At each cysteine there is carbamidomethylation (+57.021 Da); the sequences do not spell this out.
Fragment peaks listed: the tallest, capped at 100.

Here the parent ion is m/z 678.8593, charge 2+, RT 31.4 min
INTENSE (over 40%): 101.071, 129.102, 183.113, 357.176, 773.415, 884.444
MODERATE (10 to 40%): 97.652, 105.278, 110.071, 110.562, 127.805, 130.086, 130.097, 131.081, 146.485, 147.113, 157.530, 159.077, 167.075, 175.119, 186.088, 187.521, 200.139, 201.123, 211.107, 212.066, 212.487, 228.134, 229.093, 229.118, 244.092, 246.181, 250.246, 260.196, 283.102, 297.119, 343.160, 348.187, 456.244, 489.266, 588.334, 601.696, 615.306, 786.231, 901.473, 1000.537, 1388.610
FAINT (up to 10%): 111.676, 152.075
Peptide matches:
* LDQVQGQVNEVK - very strong
Modified residues: none
Molecular formula: C57H97N17O21
Monoisotopic mass: 1355.7045 Da
Precursor error: -0.3 ppm
Matched intensity: 65%
Bonds covered: 8 of 11
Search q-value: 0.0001
From protein: Si:ch73-234b20.5 (si:ch73-234b20.5, A0A671WKH8)
Residues: 17-28
Species: Sparus aurata
Neutral mass: 1355.704 Da
Peak assignments: immonium Q (101.071) | b3 (357.176) | y7 (773.415) | y1-18 (129.102) | y8-17 (884.444) | y1 (147.113) | int(DQ) (244.092) | y8 (901.473) | b2 (229.118) | y9 (1000.537) | y2 (246.181) | b4 (456.244) | int(DQV) (343.160) | y1-17 (130.086) | y4 (489.266) | int(QV) (228.134) | y5 (588.334) | int(QV-28) (200.139) | a2 (201.123) | b2-18 (211.107) | int(QG) (186.088)

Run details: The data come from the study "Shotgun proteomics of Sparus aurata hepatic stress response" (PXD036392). Material from Sparus aurata was analysed. Protein digestion was performed with trypsin. Analysis was carried out on Q Exactive.